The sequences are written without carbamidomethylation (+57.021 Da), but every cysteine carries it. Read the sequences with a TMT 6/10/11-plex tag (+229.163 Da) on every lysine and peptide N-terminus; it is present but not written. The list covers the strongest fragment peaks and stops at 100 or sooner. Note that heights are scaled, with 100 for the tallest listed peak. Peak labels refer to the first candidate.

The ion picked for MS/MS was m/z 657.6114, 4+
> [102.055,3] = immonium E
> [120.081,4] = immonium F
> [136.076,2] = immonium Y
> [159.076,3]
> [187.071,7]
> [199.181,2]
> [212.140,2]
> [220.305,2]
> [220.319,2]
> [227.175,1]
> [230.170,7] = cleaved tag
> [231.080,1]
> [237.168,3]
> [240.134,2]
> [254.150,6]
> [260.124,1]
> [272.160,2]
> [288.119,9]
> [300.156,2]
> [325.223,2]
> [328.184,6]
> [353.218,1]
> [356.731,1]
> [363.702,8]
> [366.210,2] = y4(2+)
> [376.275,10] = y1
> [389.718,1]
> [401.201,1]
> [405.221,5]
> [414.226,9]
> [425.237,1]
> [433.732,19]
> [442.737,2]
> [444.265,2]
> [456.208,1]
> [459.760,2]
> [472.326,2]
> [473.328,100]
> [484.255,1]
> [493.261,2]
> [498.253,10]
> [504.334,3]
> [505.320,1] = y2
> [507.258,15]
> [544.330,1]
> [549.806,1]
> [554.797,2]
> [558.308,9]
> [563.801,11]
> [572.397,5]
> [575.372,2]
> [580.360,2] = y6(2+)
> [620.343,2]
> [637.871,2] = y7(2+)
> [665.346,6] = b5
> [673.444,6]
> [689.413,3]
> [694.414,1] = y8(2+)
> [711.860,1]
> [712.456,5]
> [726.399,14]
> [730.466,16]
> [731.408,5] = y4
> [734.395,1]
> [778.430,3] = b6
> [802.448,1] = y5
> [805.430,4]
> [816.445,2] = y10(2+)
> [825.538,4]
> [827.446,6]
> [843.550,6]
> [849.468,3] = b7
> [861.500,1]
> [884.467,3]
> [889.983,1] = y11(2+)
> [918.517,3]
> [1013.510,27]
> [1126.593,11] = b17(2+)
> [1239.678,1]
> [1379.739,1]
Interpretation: AGGSYIAFDEIDKAPEEK
Match confidence: highly likely, 90%
Calculated mass: 2626.4099 Da | Precursor error: +2.5 ppm | Explained intensity: 15% | Cleavages seen: 11 of 17 | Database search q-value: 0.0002 | Protein match: Elongation factor Tu (tuf, A0ABX6NCX7) | Position in protein: 40-57
Likely interfering peptide: VDNPATGEIIGTVPK (3+), giving 444.265 [b2], 473.328 [y2], 558.308 [b3], 572.397 [y3], 673.444 [y4], 726.399 [b5], 730.466 [y5], 827.446 [b6], 843.550 [y6], 884.467 [b7], 1013.510 [b8], 1239.678 [b10]

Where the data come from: Sample organism: Oceanidesulfovibrio marinus. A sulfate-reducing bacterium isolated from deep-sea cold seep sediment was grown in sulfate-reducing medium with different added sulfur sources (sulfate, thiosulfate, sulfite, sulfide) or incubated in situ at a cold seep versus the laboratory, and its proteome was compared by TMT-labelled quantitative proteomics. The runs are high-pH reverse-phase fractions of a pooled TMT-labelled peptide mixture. Experimental condition: run type: fraction series; strain: CS1; material: cells. The protease here was trypsin. Which instrument and fragmentation? Q Exactive Plus and HCD.